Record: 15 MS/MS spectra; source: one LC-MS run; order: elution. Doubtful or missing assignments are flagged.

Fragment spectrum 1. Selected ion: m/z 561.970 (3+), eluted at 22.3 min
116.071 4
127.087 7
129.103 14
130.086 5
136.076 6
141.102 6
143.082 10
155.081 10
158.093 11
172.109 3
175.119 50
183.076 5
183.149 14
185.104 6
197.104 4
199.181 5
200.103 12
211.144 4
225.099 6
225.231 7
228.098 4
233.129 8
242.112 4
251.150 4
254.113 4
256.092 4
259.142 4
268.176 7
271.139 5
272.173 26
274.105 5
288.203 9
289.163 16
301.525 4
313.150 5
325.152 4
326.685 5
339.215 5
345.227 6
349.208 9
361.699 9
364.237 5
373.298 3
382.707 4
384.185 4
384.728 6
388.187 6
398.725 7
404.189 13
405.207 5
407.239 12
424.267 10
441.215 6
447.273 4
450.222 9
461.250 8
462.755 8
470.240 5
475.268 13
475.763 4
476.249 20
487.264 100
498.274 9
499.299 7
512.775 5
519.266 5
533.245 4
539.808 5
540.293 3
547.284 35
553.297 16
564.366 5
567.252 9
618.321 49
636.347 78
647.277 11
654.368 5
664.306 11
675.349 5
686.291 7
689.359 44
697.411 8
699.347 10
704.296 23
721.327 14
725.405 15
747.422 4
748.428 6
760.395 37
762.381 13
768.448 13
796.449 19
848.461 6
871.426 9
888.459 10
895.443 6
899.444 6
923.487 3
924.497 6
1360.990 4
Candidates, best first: none found

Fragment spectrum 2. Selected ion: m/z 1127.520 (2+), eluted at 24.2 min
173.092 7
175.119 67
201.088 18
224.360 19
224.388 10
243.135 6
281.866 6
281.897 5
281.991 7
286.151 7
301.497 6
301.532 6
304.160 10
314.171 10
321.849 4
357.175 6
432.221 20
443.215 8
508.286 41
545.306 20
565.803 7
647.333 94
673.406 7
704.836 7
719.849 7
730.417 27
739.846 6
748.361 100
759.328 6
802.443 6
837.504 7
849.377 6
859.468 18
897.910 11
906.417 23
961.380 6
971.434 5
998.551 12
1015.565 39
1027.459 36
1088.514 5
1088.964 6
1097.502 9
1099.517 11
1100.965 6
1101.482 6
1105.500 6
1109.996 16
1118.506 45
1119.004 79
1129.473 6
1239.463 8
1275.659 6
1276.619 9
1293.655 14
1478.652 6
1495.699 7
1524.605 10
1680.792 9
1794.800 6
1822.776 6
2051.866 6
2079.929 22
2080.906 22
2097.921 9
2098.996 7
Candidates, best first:
- AEIENSDSDYDREK(cam)LQER: 75%
- something unlisted: 25%
Interpreted peaks: 748.361: y11²⁺ | 647.333: y9²⁺ | 1119.004: precursor-NH3²⁺ | 175.119: y1 | 1118.506: precursor-H2O²⁺ | 1015.565: y7 | 1027.459: y16²⁺ | 730.417: y5 | 906.417: y14²⁺ | 2079.929: b17 | 432.221: y3 | 545.306: y4 | 859.468: y6 | 201.088: b2 | 1293.655: y9 | 998.551: y7-NH3 | 897.910: y14-NH3²⁺ | 304.160: y2 | 314.171: b3 | 1524.605: b13 | 1276.619: y9-NH3 | 443.215: b4 | 1239.463: b11 | 286.151: y2-H2O | 1495.699: y11 | 173.092: a2 | 704.836: y10²⁺ | 961.380: b9 | 243.135: internal EI | 739.846: y11-NH3²⁺ | 1794.800: y14-NH3 | 357.175: internal IEN | 849.377: y13²⁺ | 1275.659: y9-H2O | 1822.776: b15 | 759.328: b7

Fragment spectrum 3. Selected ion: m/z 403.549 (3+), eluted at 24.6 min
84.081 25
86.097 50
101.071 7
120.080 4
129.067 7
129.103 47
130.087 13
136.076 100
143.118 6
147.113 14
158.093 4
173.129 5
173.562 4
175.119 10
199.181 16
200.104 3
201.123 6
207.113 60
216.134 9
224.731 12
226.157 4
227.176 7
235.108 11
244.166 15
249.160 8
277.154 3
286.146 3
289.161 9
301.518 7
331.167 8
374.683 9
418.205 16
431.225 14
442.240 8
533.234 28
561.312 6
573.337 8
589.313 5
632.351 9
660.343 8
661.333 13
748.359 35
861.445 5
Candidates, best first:
- AYILSKDEGGR: 99%
Elemental formula: C52H85N15O18; Protein: Elongation factor Tu (tuf, A0ABY6ICY7); Protein positions: 312-322
Interpreted peaks: 136.076: imm Y | 207.113: a2 | 86.097: imm L/I | 748.359: y7 | 533.234: y5 | 84.081: imm K-NH3 | 199.181: internal IL-CO | 418.205: y4 | 431.225: y8²⁺ | 661.333: y6 | 235.108: b2 | 175.119: y1 | 289.161: y3 | 374.683: y7²⁺ | 216.134: internal SK | 331.167: y6²⁺ | 249.160: internal YI-CO | 227.176: internal IL | 201.123: internal LS | 861.445: y8 | 173.129: internal LS-CO | 158.093: y1-NH3 | 277.154: internal YI

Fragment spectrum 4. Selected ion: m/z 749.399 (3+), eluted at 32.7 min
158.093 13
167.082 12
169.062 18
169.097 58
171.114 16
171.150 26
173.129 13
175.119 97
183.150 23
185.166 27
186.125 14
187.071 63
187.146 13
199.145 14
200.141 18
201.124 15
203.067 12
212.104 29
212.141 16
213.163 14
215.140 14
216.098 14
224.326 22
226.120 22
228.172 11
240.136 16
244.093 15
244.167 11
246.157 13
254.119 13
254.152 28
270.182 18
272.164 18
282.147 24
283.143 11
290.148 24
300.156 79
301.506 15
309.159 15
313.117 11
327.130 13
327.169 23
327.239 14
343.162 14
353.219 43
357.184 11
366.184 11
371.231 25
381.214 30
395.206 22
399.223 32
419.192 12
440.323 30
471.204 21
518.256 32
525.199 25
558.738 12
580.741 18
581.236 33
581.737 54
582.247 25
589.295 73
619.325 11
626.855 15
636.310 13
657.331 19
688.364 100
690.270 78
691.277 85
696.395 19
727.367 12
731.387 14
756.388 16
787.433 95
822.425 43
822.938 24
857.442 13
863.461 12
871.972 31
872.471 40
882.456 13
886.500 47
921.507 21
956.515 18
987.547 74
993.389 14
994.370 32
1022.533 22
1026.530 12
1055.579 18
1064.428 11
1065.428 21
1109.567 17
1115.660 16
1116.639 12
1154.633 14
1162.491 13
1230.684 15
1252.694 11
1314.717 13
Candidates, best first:
- EGLVVSDK(cam)MDKTVVVAVEDR: 40%
- EGLVVSDKM(cam)DKTVVVAVEDR: 10%
- EGLVVSD(cam)KMDKTVVVAVEDR: 5%
- EGLVVSDKMDK(cam)TVVVAVEDR: 5%
- something unlisted: 40%
Interpreted peaks for the leading candidate: 688.364: y6 | 175.119: y1 | 787.433: y7 | 300.156: b3 | 987.547: y9 | 589.295: y5 | 187.071: b2 | 886.500: y8 | 822.425: y14-H2O²⁺ | 518.256: y4 | 399.223: b4 | 381.214: b4-H2O | 371.231: a4 | 282.147: b3-H2O | 290.148: y2 | 169.062: b2-H2O | 272.164: a3 | 270.182: internal GLV | 1230.684: y11 | 158.093: y1-NH3 | 419.192: y3

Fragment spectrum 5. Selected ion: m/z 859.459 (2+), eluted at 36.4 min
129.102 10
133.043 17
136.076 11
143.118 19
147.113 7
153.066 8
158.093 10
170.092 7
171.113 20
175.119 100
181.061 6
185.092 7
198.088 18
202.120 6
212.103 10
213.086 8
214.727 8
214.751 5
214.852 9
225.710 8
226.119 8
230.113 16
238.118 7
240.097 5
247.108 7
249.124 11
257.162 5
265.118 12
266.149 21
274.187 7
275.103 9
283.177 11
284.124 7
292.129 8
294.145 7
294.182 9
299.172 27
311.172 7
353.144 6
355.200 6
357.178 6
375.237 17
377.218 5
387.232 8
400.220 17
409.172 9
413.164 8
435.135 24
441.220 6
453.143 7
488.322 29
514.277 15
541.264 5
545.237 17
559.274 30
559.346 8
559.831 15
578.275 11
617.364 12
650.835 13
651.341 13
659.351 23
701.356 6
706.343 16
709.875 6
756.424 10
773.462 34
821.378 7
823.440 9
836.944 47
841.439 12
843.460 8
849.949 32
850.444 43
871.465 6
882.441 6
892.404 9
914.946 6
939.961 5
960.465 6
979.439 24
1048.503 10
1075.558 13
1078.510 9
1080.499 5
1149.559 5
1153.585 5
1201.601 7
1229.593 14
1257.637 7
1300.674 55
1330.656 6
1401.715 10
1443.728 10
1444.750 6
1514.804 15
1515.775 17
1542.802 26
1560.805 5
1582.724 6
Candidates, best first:
- AVQTPQGFDRETLVR selected as M+1: 99%
Elemental formula: C74H121N23O24; Protein: 2-C-methyl-D-erythritol 4-phosphate cytidylyltransferase (ispD, A0ABY6I7I3); Protein positions: 174-188
Interpreted peaks: 175.119: y1 | 1300.674: y11-NH3 | 850.444: precursor-NH3²⁺ | 773.462: y6 | 849.949: precursor-H2O²⁺ | 488.322: y4 | 299.172: b3 | 1542.802: b14 | 659.351: y11²⁺ | 171.113: b2 | 143.118: a2 | 400.220: b4 | 545.237: internal PQGFD | 230.113: internal QT | 1514.804: a14 | 1229.593: b11 | 651.341: y11-NH3²⁺ isotope | 650.835: y11-NH3²⁺ | 1075.558: y9-NH3 | 617.364: y5 | 1401.715: y12-NH3 | 212.103: internal QT-H2O | 158.093: y1-NH3 | 1443.728: b13 | 823.440: y14²⁺ | 226.119: internal PQ | 1201.601: a11 | 274.187: y2 | 709.875: y12²⁺ | 1330.656: b12 | 701.356: y12-NH3²⁺ | 202.120: internal QT-CO | 871.465: y7-NH3 | 257.162: y2-NH3

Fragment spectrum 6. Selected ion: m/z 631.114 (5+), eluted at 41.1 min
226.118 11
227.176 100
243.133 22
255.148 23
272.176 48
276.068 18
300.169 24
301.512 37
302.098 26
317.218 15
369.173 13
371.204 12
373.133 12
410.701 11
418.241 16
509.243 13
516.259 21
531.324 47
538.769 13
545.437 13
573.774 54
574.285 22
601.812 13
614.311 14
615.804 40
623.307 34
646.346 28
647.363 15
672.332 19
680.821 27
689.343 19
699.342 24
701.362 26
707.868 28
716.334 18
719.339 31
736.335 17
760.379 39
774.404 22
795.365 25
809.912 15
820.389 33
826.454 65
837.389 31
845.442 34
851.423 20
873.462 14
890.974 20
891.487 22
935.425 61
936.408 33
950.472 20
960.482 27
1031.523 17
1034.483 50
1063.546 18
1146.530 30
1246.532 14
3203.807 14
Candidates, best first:
- WLAKN(deam)GEGVHHIAFGTADVDADAQDIRDK selected as M+1: 90%
Elemental formula: C137H208N40O46; Protein: Methylmalonyl-CoA epimerase (mce, A0ABY6IBQ7); Protein positions: 74-102
Interpreted peaks: 573.774: y10²⁺ | 272.176: a2 | 531.324: y4 | 615.804: b11²⁺ | 845.442: y7 | 623.307: y11²⁺ | 1146.530: y10 | 646.346: y5 | 707.868: b13²⁺ | 960.482: y8 | 680.821: y12²⁺ | 302.098: internal N(deam)GE | 795.365: y15²⁺ | 699.342: b13-NH3²⁺ | 300.169: b2 | 774.404: y6 | 516.259: y9²⁺ | 851.423: b16-H2O²⁺ | 716.334: y13²⁺ | 1031.523: y9 | 418.241: y3 | 809.912: b15²⁺ | 614.311: y11-H2O²⁺ | 538.769: b10-NH3²⁺ | 371.204: b3 | 373.133: internal DADA

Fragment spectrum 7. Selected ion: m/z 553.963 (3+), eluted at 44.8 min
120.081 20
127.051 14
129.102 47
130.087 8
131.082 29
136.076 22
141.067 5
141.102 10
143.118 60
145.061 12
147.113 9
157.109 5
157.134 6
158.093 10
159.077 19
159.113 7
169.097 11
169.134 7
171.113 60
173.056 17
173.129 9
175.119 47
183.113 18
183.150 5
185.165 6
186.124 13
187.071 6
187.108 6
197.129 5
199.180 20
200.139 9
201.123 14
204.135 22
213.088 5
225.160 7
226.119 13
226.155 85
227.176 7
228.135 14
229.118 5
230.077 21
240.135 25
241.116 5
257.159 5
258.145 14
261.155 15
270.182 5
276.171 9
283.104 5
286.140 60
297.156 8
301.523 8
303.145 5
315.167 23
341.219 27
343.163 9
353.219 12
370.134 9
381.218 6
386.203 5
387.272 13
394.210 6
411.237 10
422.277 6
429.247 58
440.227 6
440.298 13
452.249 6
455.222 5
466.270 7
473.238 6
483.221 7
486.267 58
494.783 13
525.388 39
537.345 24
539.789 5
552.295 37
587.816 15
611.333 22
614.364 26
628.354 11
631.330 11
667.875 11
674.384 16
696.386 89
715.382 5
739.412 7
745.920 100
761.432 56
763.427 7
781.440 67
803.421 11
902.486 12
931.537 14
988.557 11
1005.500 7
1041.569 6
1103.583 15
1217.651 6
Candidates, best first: none found

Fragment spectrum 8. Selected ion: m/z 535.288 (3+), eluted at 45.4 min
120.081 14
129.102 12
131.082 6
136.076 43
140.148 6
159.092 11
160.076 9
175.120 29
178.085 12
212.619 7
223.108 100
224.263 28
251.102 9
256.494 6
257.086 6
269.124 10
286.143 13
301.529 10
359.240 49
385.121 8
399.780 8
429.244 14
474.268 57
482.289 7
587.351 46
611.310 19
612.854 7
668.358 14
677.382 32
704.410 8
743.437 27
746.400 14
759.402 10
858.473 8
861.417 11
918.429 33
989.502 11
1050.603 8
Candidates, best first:
- SYERPLN(deam)GVIDALR: 90%
Elemental formula: C70H114N20O23; Protein: 3-phosphoshikimate 1-carboxyvinyltransferase (aroA, A0ABY6IEF2); Protein positions: 140-153
Interpreted peaks: 223.108: a2 | 474.268: y4 | 359.240: y3 | 587.351: y5 | 136.076: imm Y | 918.429: b8 | 677.382: y12²⁺ | 175.120: y1 | 743.437: y7 | 861.417: b7 | 251.102: b2 | 1050.603: y10-H2O | 858.473: y8 | 612.854: y11²⁺

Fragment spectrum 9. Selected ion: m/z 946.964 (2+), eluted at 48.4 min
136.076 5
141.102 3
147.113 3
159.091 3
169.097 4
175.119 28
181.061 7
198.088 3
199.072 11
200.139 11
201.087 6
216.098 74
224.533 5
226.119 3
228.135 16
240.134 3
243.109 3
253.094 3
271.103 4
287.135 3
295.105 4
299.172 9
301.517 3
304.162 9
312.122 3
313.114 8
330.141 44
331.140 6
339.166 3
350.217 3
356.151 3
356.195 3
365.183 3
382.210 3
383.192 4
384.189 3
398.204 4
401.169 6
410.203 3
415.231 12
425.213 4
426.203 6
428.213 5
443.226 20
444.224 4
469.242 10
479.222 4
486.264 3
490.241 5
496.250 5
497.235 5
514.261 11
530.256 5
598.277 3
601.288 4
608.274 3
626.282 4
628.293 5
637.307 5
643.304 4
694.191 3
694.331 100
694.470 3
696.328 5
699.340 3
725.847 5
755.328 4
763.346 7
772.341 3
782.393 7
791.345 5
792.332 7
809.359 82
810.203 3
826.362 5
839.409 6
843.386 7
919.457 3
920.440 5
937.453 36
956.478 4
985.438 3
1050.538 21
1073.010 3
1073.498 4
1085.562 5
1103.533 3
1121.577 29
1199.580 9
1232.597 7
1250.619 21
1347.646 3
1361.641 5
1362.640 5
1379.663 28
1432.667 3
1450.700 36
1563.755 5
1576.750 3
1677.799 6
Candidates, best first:
- SQNLAEEAIKN(deam)GFWER: 99%
Elemental formula: C83H125N23O28; Protein: Acetyl-CoA C-acetyltransferase (OGH68_14165, A0ABY6I6G3); Protein positions: 198-213
Interpreted peaks: 694.331: y5 | 809.359: y6 | 216.098: b2 | 330.141: b3 | 937.453: y7 | 1450.700: y12 | 1121.577: y9 | 1379.663: y11 | 175.119: y1 | 1250.619: y10 | 1050.538: y8 | 443.226: b4 | 228.135: internal NL | 415.231: a4 | 514.261: b5 | 199.072: b2-NH3 | 200.139: internal NL-CO | 1199.580: b11 | 299.172: internal NLA | 304.162: y2 | 313.114: b3-NH3 | 782.393: y13²⁺ | 843.386: b8 | 1232.597: y10-H2O | 792.332: y6-NH3 | 839.409: y14²⁺ | 201.087: internal AE | 401.169: internal AEEA | 426.203: b4-NH3 | 497.235: b5-NH3 | 791.345: y6-H2O | 490.241: y3 | 496.250: b5-H2O | 826.362: b8-NH3 | 1362.640: y11-NH3 | 637.307: y4 | 1361.641: y11-H2O | 725.847: y12²⁺ | 428.213: internal NLAE | 626.282: b6-NH3 | 425.213: b4-H2O | 956.478: b9 | 643.304: b6 | 755.328: b7-NH3 | 243.109: internal QN | 287.135: y2-NH3 | 772.341: b7 | 159.091: imm W | 486.264: a5 | 198.088: b2-H2O | 356.195: internal QNL

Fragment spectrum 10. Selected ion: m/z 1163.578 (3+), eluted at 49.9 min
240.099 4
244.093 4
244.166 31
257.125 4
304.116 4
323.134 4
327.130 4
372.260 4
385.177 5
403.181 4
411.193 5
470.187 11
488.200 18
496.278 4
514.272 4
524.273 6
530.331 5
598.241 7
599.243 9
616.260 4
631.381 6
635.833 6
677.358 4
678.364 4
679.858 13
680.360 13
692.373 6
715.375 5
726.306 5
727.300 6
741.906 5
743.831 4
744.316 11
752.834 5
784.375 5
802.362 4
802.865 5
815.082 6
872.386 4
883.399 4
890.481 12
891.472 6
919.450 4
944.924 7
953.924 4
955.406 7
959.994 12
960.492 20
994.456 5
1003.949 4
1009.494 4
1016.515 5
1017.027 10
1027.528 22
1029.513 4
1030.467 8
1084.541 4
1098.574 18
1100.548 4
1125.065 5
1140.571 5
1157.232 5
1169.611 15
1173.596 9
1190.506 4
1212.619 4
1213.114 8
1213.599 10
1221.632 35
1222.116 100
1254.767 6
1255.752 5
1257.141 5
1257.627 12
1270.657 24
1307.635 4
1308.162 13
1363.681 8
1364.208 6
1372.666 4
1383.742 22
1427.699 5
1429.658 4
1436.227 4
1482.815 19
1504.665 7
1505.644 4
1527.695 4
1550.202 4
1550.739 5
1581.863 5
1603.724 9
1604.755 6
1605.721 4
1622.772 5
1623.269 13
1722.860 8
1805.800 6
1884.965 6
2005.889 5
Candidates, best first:
- GSGNPADRQFC(cam)GGSLVSDTVVLTAAHC(cam)VTGTKPK selected as M+1: 99%
Elemental formula: C146H239N45O50S2
Interpreted peaks: 244.166: y2 | 1270.657: y12 | 1383.742: y13 | 1027.528: y9 | 1482.815: y14 | 1098.574: y10 | 1169.611: y11 | 1623.269: b32²⁺ isotope | 890.481: y8 | 744.316: b15-NH3²⁺ | 1603.724: b16 | 599.243: b7 | 1030.467: b10 | 944.924: b19-H2O²⁺ | 1504.665: b15 | 1805.800: b18 | 631.381: y6 | 692.373: y13²⁺ | 1884.965: y18 | 635.833: y12²⁺ | 802.865: b16²⁺ isotope | 741.906: y14²⁺ | 2005.889: b20 | 994.456: b20-H2O²⁺ | 530.331: y5 | 1581.863: y15 | 752.834: b15²⁺ | 1157.232: precursor-H2O³⁺ | 1622.772: b32²⁺ | 372.260: y3 | 802.362: b16²⁺ | 514.272: y9²⁺ | 953.924: b19²⁺ | 1190.506: b11 | 403.181: internal VSDT | 1550.202: b31-NH3²⁺ | 304.116: internal SDT | 743.831: b15-H2O²⁺ | 1436.227: y27-H2O²⁺ | 883.399: b9

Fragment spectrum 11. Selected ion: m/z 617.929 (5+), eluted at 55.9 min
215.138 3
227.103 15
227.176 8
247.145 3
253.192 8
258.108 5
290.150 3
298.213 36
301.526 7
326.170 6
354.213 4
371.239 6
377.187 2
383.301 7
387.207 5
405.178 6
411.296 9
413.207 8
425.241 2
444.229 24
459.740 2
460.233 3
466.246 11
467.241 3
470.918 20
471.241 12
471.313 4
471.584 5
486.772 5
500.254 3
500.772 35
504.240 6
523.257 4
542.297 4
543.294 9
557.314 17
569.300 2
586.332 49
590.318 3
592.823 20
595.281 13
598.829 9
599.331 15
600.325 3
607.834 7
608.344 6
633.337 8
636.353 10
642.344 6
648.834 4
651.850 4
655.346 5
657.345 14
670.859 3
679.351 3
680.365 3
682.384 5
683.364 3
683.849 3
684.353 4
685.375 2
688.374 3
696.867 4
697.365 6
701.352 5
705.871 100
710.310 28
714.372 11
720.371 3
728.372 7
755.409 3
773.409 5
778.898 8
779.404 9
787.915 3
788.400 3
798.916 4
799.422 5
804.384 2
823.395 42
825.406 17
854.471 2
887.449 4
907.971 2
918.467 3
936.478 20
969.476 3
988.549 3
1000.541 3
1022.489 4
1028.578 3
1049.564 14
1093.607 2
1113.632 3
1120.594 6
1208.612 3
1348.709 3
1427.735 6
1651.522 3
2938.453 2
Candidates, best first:
- HAGGTVIHNLITSWSVPEVVREN(deam)GGTPVR selected as M+2: 90%
Elemental formula: C135H215N41O42
Interpreted peaks: 705.871: y13²⁺ | 586.332: y6 | 500.772: b10²⁺ | 444.229: b9²⁺ | 470.918: y13³⁺ | 592.823: y11²⁺ | 557.314: b11²⁺ | 599.331: b12-NH3²⁺ | 227.103: internal PE | 1049.564: b20²⁺ | 657.345: y12²⁺ | 636.353: b7 | 598.829: b12-H2O²⁺ | 779.404: b15-NH3²⁺ | 543.294: y10²⁺ | 227.176: internal LI | 778.898: b15-H2O²⁺ | 413.207: internal SVPE | 607.834: b12²⁺ | 697.365: y13-NH3²⁺ | 642.344: b13-H2O²⁺ | 326.170: internal VPE | 371.239: y3 | 773.409: b8 | 701.352: y7 | 387.207: b8²⁺ | 799.422: y15²⁺ isotope | 696.867: y13-H2O²⁺ | 354.213: y3-NH3 | 648.834: y12-NH3²⁺ | 887.449: b9 | 523.257: b6 | 798.916: y15²⁺ | 1000.541: b10 | 215.138: internal IT | 755.409: y14²⁺ | 787.915: b15²⁺ | 1113.632: b11 | 969.476: y9-NH3 | 854.471: y23³⁺ | 569.300: y6-NH3 | 425.241: internal VPEV

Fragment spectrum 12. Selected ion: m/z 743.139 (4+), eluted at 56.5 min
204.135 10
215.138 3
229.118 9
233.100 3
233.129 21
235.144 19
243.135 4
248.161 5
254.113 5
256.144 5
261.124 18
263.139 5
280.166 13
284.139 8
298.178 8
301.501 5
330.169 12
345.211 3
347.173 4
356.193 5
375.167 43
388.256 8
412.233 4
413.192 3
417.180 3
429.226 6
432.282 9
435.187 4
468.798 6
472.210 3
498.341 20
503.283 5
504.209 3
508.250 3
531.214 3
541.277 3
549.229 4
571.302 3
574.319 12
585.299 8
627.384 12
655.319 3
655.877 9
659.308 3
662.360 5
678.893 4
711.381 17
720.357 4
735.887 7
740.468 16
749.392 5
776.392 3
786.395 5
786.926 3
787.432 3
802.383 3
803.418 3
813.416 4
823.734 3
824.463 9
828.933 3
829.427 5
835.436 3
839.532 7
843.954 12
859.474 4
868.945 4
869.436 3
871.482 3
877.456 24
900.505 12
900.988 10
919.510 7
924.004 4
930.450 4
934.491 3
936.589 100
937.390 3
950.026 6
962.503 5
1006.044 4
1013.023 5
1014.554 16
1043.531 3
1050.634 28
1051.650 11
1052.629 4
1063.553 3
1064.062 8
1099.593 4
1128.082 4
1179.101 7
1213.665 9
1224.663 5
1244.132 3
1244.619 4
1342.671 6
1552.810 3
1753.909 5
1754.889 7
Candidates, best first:
- IAPTVMTETTGLPWKENFQLHADALGK selected as M+1: 99%
Elemental formula: C134H210N34O40S; Protein: Iron-siderophore ABC transporter substrate-binding protein (OGH68_16215, A0ABY6I7G3); Protein positions: 143-169
Interpreted peaks: 877.456: y15²⁺ | 711.381: y7 | 574.319: y6 | 204.135: y2 | 824.463: y8 | 388.256: y4 | 1064.062: y19²⁺ isotope | 585.299: y15³⁺ | 735.887: y13²⁺ | 1342.671: y12 | 1753.909: y15 | 503.283: y5 | 962.503: y17²⁺ | 1013.023: y18²⁺ | 356.193: y7²⁺ | 868.945: y15-NH3²⁺ | 1128.082: y20²⁺ | 1099.593: y10 | 828.933: y14²⁺ | 1244.132: y22²⁺ | 1063.553: y19²⁺ | 869.436: b16-H2O²⁺

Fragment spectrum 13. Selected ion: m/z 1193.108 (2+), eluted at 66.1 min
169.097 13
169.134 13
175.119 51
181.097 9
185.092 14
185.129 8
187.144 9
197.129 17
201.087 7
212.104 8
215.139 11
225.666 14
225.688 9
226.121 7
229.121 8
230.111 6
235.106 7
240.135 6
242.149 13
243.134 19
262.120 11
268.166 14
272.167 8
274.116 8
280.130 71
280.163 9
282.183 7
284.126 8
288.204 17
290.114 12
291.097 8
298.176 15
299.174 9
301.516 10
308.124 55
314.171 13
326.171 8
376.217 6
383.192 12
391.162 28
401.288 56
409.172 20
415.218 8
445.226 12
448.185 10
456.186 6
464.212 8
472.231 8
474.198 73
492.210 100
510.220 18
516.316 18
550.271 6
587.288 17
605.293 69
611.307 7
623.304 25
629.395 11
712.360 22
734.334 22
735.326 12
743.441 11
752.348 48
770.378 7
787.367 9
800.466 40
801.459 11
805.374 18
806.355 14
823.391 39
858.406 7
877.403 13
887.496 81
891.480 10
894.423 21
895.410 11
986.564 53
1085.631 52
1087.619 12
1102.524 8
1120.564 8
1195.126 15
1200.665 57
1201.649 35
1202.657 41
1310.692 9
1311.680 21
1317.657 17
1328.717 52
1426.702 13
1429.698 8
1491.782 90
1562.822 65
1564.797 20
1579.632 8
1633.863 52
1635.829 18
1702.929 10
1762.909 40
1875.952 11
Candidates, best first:
- (cam)-SYTTLEAAYQDVVSGNLDIIR: 70%
- something unlisted: 30%
Interpreted peaks: 492.210: b4-H2O | 1491.782: y13 | 887.496: y8 | 280.130: a2 | 605.293: b5-H2O | 1562.822: y14 | 1200.665: y11 | 401.288: y3 | 308.124: b2 | 986.564: y9 | 1633.863: y15 | 1085.631: y10 | 1328.717: y12 | 175.119: y1 | 752.348: b6 | 1762.909: y16 | 800.466: y7 | 823.391: b7 | 391.162: b3-H2O | 623.304: b5 | 734.334: b6-H2O | 894.423: b8 | 1311.680: y12-NH3 | 409.172: b3 | 243.134: internal LE | 516.316: y4 | 805.374: b7-H2O | 510.220: b4 | 197.129: internal TL-H2O | 288.204: y2 | 314.171: internal LEA | 290.114: b2-H2O | 629.395: y5 | 215.139: internal TL | 743.441: y6 | 187.144: internal TL-CO | 415.218: internal TLEA | 235.106: internal AY | 201.087: internal EA

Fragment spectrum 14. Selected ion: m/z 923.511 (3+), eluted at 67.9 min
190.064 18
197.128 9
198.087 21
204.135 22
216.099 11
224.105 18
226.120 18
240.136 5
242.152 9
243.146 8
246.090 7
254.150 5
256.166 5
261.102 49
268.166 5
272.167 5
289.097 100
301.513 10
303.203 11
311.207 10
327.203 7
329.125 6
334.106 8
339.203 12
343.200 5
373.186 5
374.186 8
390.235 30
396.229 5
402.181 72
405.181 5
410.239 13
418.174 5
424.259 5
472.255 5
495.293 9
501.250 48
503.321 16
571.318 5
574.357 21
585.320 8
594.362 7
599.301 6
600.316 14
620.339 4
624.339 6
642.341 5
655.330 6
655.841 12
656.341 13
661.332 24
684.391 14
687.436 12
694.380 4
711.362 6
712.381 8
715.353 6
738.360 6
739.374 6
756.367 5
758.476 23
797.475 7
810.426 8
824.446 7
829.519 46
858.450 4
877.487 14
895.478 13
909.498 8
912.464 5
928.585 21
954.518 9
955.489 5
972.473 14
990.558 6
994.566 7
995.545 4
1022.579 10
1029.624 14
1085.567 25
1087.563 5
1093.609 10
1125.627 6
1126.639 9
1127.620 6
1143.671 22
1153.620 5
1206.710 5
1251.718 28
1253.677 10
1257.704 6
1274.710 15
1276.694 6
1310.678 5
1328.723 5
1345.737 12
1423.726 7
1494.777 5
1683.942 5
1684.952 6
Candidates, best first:
- (cam)-C(cam)AIVVDKELPAGLAMNTVAALALSVGK: 75%
- something unlisted: 25%
Interpreted peaks: 289.097: b2 | 402.181: b3 | 261.102: a2 | 501.250: b4 | 829.519: y9 | 390.235: y4 | 1085.567: b9 | 758.476: y8 | 1143.671: y12 | 204.135: y2 | 198.087: internal NT-H2O | 928.585: y10 | 574.357: y6 | 226.120: internal PAG | 190.064: a1 | 503.321: y5 | 1274.710: y13 | 972.473: b8 | 1029.624: y11 | 600.316: b5 | 410.239: internal PAGLA | 656.341: b12²⁺ isotope | 655.841: b12²⁺ | 1345.737: y14 | 339.203: internal LPAG | 687.436: y7 | 216.099: internal NT | 303.203: y3 | 242.152: internal AGL | 954.518: y20-H2O²⁺ | 1126.639: y12-NH3 | 374.186: a3 | 712.381: b13²⁺ | 246.090: internal MN | 327.203: internal AALA | 1684.952: y18 isotope | 715.353: b6 | 1125.627: y23-H2O²⁺ | 1257.704: y13-NH3 | 256.166: internal AAL | 1310.678: b12 | 1494.777: b14 | 343.200: internal VDK | 912.464: b17-NH3²⁺ | 1328.723: y14-NH3 | 1683.942: y18 | 418.174: internal AMNT

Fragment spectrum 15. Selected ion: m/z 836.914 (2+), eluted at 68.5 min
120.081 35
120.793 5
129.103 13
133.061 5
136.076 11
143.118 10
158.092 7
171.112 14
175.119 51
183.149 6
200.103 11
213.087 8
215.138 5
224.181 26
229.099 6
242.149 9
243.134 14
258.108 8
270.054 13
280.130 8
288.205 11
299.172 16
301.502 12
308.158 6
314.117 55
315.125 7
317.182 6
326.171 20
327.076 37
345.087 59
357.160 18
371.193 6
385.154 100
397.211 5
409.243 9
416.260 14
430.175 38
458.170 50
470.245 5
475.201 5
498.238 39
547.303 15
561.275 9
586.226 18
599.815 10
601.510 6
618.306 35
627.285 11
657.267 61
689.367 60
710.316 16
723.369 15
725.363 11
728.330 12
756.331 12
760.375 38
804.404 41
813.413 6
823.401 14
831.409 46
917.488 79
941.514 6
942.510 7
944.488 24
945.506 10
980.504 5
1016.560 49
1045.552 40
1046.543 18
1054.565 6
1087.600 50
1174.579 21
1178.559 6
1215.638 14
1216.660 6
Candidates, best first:
- C(pyrocam)GSGLQAVLDAAMQIR: 70%
- something unlisted: 30%
Interpreted peaks: 917.488: y8 | 657.267: b7 | 689.367: y6 | 345.087: b4 | 175.119: y1 | 458.170: b5 | 1087.600: y10 | 1016.560: y9 | 804.404: y7 | 430.175: a5 | 327.076: b4-H2O | 586.226: b6 | 299.172: internal GLQ | 547.303: y4 | 1215.638: y11 | 416.260: y3 | 171.112: internal GL | 270.054: b3-H2O | 756.331: b8 | 288.205: y2 | 200.103: internal QA | 143.118: internal GL-CO | 599.815: y11-NH3²⁺ | 242.149: internal LQ | 258.108: internal DAA | 158.092: y1-NH3 | 371.193: internal LDAA

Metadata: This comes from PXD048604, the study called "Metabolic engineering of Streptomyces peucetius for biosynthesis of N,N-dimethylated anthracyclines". The sample material stems from Streptomyces peucetius subsp. caesius. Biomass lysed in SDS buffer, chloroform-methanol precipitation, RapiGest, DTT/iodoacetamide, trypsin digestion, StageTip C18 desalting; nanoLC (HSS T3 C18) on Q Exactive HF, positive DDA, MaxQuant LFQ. Proteins were proteolysed with trypsin. MS instrument: Q Exactive HF | fragmentation: HCD.